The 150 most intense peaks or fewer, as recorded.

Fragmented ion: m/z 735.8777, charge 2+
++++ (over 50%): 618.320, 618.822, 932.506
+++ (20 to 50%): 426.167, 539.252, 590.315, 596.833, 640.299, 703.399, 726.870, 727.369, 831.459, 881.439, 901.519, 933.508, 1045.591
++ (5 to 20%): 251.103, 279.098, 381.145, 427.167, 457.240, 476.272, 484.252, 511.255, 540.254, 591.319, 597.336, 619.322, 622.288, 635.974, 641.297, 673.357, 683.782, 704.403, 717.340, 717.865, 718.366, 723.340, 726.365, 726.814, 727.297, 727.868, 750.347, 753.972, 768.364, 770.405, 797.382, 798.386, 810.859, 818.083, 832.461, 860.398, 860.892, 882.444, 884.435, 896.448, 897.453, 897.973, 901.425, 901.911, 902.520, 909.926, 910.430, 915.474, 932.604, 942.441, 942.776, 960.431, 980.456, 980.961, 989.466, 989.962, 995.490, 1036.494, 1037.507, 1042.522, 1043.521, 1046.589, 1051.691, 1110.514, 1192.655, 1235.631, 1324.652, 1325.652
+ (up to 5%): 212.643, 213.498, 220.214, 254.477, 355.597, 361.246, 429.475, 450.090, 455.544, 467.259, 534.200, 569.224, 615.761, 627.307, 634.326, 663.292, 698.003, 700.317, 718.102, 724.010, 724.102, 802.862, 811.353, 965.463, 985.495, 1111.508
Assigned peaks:
ion	m/z
y3 +TLK	361.246
y4 +D	476.272
y5 +N	590.315
y6 +L	703.399
y7 +Q	831.459
y8 +T	932.506
y9 +I	1045.591
y10 +F	1192.655
y10++	596.833
b2 +DY	279.098
b3 +F	426.167
b4 +I	539.252
b5 +T	640.299
b6 +Q	768.364
b7 +L	881.439
b8 +N	995.490
b9 +D	1110.514
b11 +TL	1324.652
y8-NH3	915.474
b5-H2O	622.288
b6-H2O	750.347
a2	251.103
a4	511.255
p-H2O++	726.870
p-NH3++	727.369
internal TQLN	457.240
b3 13C	427.167
b4 13C	540.254
y5 13C	591.319
y10++ 13C	597.336
b5 13C	641.297
y6 13C	704.403
p-NH3++ 13C	727.868
y7 13C	832.461
b7 13C	882.444
y8 13C	933.508
y9 13C	1046.589
b9 13C	1111.508
b11 13C	1325.652
Hits: {"DYFITQLNDTLK": "99%"}
Modified residues: none | Chemical formula: C67H103N15O22 | Precursor mass error: +0.4 ppm | Share of listed intensity explained: 56% | Bonds covered: 9 of 11 | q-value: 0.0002 | Measured neutral mass: 1469.741 Da | Order taken from the database: D1-Y2, T10-L11

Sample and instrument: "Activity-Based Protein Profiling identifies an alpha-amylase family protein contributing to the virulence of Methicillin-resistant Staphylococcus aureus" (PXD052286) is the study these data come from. The analysed material came from Staphylococcus aureus. Sample conditions: strain: USA300 JE2; material: cells; medium: tryptic soy agar with 100 mM MgCl2; time: 24 h growth; extract: streptavidin enrichment of probe-labelled proteins. Digested with trypsin. Recorded with CID fragmentation (instrument: LTQ Orbitrap).